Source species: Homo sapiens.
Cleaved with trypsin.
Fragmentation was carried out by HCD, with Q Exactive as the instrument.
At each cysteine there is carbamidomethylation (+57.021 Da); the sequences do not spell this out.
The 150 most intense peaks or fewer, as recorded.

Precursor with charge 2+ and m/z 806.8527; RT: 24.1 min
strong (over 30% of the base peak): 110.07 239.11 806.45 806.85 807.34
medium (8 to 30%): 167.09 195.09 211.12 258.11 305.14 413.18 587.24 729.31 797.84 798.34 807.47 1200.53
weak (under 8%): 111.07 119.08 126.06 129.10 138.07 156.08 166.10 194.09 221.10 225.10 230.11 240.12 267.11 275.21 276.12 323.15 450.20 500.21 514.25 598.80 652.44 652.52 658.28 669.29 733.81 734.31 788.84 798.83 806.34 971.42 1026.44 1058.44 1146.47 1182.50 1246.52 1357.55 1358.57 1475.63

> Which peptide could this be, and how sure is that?
HTQTSSGGQAASSHEQ
Chance of being right: 99%

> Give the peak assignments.
276.12 → y2
413.18 → y3
500.21 → y4
587.24 → y5
658.28 → y6
729.31 → y7
971.42 → y10
1058.44 → y11
1246.52 → y13
1475.63 → y15
239.11 → b2
1200.53 → b13
669.29 → b14(2+)
733.81 → b15(2+)
258.11 → y2-H2O
1357.55 → y14-NH3
221.10 → b2-H2O
450.20 → b4-H2O
211.12 → a2
797.84 → p-H2O(2+)
806.85 → p(2+)
225.10 → int SH
230.11 → int TQ
267.11 → int HE
110.07 → Imm-H
111.07 → Imm-H isotope
240.12 → b2 isotope
734.31 → b15(2+) isotope
798.34 → p-H2O(2+) isotope